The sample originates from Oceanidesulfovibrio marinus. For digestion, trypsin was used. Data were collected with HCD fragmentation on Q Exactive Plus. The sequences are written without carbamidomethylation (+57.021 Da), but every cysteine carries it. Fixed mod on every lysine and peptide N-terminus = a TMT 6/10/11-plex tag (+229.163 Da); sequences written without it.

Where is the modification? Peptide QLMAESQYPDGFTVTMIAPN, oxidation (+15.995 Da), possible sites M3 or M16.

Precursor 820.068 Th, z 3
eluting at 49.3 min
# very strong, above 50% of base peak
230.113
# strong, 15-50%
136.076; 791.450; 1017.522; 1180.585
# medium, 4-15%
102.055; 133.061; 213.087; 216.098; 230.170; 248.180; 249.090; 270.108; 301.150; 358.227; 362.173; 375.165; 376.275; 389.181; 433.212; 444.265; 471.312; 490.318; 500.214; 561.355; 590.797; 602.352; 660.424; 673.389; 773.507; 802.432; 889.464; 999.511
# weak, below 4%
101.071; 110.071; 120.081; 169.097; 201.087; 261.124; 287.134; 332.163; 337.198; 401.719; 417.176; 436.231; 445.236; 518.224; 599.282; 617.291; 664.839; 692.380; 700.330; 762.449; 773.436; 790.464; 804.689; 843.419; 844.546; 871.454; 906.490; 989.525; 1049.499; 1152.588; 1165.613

Modification at M16 explains b5 at 802.432, b7 at 1017.522 and b8 at 1180.585; modification at M3 does not. The modification resides on M16; written in full, QLMAESQYPDGFTVTM(ox)IAPN.

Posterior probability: 99%
Labelled peaks:
133.061,y1
230.113,y2
301.150,y3
358.227,b1
471.312,b2
602.352,b3
673.389,b4
802.432,b5
889.464,b6
1017.522,b7
1180.585,b8
213.087,y2-NH3
1049.499,y10-NH3
871.454,b6-H2O
999.511,b7-H2O
989.525,a7
1152.588,a8
169.097,internal-AP
201.087,internal-AE
216.098,internal-SQ
249.090,internal-TM(ox)
261.124,internal-YP
270.108,internal-PDG
332.163,internal-M(ox)IA
362.173,internal-TM(ox)I
389.181,internal-QYP
417.176,internal-PDGF
433.212,internal-TM(ox)IA
518.224,internal-PDGFT
617.291,internal-PDGFTV
101.071,immonium Q
102.055,immonium E
120.081,immonium F
136.076,immonium Y
230.170,tag ion